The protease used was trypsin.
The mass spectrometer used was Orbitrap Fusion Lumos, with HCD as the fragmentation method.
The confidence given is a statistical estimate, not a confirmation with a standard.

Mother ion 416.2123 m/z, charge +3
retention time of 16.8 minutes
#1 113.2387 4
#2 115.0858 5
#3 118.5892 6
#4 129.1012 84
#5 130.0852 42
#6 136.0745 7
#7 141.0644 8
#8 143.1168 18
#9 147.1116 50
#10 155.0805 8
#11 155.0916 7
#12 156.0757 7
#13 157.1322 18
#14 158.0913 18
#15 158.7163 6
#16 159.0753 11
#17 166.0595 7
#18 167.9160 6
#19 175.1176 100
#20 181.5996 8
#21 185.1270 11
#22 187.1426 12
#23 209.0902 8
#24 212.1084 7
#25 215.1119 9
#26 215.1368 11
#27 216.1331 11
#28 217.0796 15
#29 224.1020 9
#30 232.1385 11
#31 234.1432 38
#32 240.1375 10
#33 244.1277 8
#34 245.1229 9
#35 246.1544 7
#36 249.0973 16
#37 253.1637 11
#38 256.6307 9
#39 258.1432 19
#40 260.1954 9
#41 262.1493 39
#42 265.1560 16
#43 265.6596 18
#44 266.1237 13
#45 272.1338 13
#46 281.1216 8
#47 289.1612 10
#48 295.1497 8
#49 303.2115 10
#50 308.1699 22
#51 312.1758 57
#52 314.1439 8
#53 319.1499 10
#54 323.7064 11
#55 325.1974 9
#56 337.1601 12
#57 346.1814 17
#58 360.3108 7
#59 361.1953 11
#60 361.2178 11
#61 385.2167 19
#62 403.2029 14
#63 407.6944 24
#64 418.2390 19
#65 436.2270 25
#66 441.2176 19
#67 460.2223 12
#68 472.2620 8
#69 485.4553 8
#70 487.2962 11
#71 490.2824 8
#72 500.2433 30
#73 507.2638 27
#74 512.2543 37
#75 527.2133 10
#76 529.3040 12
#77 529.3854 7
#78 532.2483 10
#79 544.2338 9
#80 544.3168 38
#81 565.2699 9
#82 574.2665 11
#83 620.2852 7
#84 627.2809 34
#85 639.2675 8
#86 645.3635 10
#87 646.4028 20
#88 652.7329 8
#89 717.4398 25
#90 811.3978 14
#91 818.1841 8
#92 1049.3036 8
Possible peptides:
  AVHQALDAEHR 99%
Molecular formula: C52H83N19O17 | Monoisotopic mass: 1245.6214 Da | Precursor error: -5.1 ppm | Bonds covered: 8 of 10 | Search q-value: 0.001
Labelled peaks:
y1	175.12
y2	312.18
y4	512.25
y5	627.28
b5	507.26
b4	436.23
b3	308.17
y3	441.22
y1-NH3	158.09
a2	143.12
y7	811.40
HQA internal	337.16
y4++	256.63
y2-NH3	295.15
y5++	314.14
y3-H2O++	212.11